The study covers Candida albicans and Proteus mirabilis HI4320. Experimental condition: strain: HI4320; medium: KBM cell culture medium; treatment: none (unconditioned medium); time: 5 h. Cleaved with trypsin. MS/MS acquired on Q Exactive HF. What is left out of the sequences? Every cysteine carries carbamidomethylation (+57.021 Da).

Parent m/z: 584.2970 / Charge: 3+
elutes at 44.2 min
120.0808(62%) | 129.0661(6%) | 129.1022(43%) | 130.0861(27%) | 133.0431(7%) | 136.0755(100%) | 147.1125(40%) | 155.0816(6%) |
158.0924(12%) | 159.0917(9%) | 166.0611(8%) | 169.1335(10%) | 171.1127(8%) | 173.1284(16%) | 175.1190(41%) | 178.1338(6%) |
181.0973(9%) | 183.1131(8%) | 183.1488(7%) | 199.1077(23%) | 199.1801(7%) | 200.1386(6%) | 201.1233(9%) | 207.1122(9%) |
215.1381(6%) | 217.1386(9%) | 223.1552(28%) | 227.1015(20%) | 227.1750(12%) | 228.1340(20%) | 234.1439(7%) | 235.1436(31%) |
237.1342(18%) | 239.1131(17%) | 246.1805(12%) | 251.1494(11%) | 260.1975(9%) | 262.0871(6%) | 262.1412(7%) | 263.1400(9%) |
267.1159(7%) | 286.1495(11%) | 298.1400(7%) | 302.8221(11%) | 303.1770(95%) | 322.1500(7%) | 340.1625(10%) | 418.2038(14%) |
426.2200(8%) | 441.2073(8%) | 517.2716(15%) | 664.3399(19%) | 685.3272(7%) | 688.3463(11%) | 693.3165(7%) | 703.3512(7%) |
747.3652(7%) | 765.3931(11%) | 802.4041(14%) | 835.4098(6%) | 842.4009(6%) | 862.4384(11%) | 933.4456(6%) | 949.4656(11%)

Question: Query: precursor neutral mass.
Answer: Applying (m/z − 1.00728) × 3 yields 1749.869 Da.

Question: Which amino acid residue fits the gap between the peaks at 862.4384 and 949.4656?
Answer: Gap of 87.0272 observed, consistent with residue mass 87.0320 for serine (S).

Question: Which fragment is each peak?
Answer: 175.1190 [y1]; 303.1770 [y2]; 418.2038 [y3]; 517.2716 [y4]; 664.3399 [y5]; 765.3931 [y6]; 862.4384 [y7]; 949.4656 [y8]; 263.1400 [b2]; 802.4041 [b7]; 158.0924 [y1-NH3]; 286.1495 [y2-NH3]; 685.3272 [b6-H2O]; 235.1436 [a2]; 171.1127 [PT-CO internal]; 173.1284 [TV-CO internal]; 181.0973 [PT-H2O internal]; 183.1131 [TV-H2O internal]; 199.1077 [PT internal]; 201.1233 [TV internal]; 239.1131 [TH internal]; 322.1500 [TTH-H2O internal]; 340.1625 [TTH internal]; 441.2073 [TTHT internal]; 120.0808 [F immonium]; 136.0755 [Y immonium]

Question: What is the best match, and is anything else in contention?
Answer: VYTTHTVSPTFVDQR, 99%

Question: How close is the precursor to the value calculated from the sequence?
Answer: Theoretical m/z = 584.2968, thus error = +0.3 ppm.

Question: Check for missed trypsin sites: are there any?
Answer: None were missed.

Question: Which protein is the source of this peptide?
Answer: Methyltransferase domain-containing protein (PMI2678, B4EYC3, Proteus mirabilis), residues 156 to 170.

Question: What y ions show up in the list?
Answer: y1, y2, y3, y4, y5, y6, y7 and y8.